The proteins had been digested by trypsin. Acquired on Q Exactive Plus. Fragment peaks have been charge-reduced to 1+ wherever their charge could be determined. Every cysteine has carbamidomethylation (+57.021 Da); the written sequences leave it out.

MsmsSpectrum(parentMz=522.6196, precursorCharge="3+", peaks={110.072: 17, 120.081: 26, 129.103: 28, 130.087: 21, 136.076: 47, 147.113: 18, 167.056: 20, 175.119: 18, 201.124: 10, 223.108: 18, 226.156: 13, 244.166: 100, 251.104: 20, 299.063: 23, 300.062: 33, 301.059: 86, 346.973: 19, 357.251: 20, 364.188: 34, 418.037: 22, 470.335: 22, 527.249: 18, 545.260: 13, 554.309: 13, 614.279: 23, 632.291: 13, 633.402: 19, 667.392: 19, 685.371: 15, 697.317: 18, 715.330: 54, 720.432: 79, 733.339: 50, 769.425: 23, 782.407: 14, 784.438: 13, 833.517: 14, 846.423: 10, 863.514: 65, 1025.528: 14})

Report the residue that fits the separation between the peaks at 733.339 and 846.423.
The spacing comes out at 113.084. That corresponds to leucine or isoleucine (L/I), residue mass 113.084.

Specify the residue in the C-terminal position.
Lysine, i.e. K.

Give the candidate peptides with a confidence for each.
KGEETSTLSYLLPK, probability 0.99

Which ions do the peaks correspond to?
m/z 129.103: y1-H2O
m/z 130.087: y1-NH3
m/z 136.076: Y immonium
m/z 147.113: y1
m/z 201.124: internal-LS
m/z 223.108: internal-SY-CO
m/z 226.156: y2-H2O
m/z 244.166: y2
m/z 251.104: internal-SY
m/z 357.251: y3
m/z 364.188: internal-LSY
m/z 470.335: y4
m/z 527.249: b5-H2O
m/z 545.260: b5
m/z 614.279: b6-H2O
m/z 632.291: b6
m/z 633.402: y5
m/z 715.330: b7-H2O
m/z 720.432: y6
m/z 733.339: b7
m/z 833.517: y7
m/z 846.423: b8

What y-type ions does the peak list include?
y1, y2, y3, y4, y5, y6 and y7.

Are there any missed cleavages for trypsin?
Cleavage did not occur after K1; the total is 1.

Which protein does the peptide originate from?
Ribonuclease E (rne, A0A7H8UIZ4), residues 491 to 504 (not unique: other genes encoding it, 1).